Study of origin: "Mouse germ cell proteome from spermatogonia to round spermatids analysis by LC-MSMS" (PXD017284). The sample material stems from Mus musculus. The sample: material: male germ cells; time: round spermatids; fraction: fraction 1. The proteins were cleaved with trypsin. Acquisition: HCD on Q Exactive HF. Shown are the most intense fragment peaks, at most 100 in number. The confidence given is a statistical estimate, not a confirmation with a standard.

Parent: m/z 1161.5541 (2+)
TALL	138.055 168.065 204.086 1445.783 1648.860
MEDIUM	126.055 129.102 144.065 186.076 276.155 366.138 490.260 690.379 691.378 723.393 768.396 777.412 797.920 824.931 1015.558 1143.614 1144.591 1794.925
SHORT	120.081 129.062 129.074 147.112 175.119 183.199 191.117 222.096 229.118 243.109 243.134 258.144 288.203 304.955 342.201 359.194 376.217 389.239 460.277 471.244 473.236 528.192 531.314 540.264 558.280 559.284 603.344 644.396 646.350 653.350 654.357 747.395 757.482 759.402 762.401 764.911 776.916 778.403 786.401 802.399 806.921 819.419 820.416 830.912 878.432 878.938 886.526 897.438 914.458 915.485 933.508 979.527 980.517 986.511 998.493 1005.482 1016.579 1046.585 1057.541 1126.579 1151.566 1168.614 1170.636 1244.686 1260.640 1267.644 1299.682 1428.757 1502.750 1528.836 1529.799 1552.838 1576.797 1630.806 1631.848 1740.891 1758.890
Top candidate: N(+876.32)STKEEILAALEK (fairly high)
PTMs: an N-glycan of composition HexNAc2Hex2Fuc1 on N1 | Formula: C96H164N18O47 | Protein: Prosaposin (Psap, Q61207) | Species: Mus musculus | Neutral mass: 2321.094 Da | Residues whose order the peaks leave open: N1-K4
Ions assigned: 147.112: y1; 276.155: y2; 389.239: y3; 460.277: y4; 531.314: y5; 644.396: y6; 757.482: y7; 886.526: y8; 1015.558: y9; 802.399: b7; 915.485: b8; 986.511: b9; 1057.541: b10; 1170.636: b11; 1299.682: b12; 129.102: y1-H2O; 258.144: y2-H2O; 138.055: HexNAc fragment oxonium; 144.065: HexNAc fragment oxonium; 168.065: HexNAc-2H2O oxonium; 186.076: HexNAc-H2O oxonium; 204.086: HexNAc oxonium; 366.138: HexHexNAc oxonium; 528.192: Hex2HexNAc oxonium; 723.393: Y0(2+); 824.931: Y1(2+); 1445.783: Y0; 1648.860: Y1; 1794.925: Y1+Fuc; 243.134: int EI; 359.194: int TKE